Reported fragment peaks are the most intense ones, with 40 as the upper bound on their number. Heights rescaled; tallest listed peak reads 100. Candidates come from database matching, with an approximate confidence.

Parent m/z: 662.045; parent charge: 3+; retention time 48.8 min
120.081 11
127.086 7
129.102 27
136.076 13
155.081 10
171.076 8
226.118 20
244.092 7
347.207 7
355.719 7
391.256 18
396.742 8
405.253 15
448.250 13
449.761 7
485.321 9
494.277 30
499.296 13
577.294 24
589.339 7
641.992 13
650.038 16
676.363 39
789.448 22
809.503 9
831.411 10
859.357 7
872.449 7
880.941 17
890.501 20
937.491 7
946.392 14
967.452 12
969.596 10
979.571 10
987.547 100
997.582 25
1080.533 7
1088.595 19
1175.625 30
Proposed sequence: TRKVPQVSTPTLVEVSRS
Est. probability: 99%
Modified residues: none
Theoretical neutral mass: 1983.1113 Da
Share of listed intensity explained: 65%
Backbone bonds with an ion: 10 of 17
Protein: Albumin (ALB, P02769)
Position in protein: 435-452
Residues whose order the peaks leave open: T1-V4, P5-Q6, V15-S18
What each peak is: int(PQ) = 226.12 | b6-17^2 = 347.21 | b6^2 = 355.72 | b7-17^2 = 396.74 | b7^2 = 405.25 | y4 = 448.25 | b4 = 485.32 | y9^2 = 494.28 | b9^2 = 499.30 | y5 = 577.29 | b11-18^2 = 589.34 | y6 = 676.36 | y7 = 789.45 | b7 = 809.50 | y8 = 890.50 | b9-18 = 979.57 | y9 = 987.55 | b9 = 997.58 | y10 = 1088.60 | y11 = 1175.63

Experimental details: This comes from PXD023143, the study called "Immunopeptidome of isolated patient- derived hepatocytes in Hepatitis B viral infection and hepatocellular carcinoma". The sample is from Homo sapiens. Recorded for this sample: extract: HLA-I bound peptides (immunoprecipitation). The experiment did not involve protease digestion of the sample. Fragmentation by HCD; spectra measured on Orbitrap Fusion Lumos.